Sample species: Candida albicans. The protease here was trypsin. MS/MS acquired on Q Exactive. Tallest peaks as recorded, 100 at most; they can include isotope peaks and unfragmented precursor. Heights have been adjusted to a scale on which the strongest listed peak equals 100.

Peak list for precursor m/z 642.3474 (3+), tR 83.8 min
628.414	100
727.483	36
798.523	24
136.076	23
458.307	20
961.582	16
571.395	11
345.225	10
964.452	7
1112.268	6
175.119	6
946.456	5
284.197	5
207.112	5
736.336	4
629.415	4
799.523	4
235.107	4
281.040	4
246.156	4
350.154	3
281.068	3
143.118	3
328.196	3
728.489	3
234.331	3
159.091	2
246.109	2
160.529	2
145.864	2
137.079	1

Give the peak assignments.
175.12: y1
246.16: y2
345.23: y3
458.31: y4
571.40: y5
628.41: y6
727.48: y7
798.52: y8
961.58: y9
964.45: b9
328.20: y3-NH3
207.11: int. AY-CO
235.11: int. AY
284.20: int. GLL
136.08: Imm-Y
159.09: Imm-W
137.08: Imm-Y M+1
629.42: y6 M+1
728.49: y7 M+1
799.52: y8 M+1

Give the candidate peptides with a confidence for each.
YGLTNWSAAYAVGLLVAR - firm

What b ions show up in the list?
b9.

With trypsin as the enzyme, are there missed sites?
No missed cleavages.

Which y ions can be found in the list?
y1, y2, y3, y4, y5, y6, y7, y8 and y9.

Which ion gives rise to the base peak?
Assignment for m/z 628.414: y6, i.e. the last 6 residues (GLLVAR), charge 1+.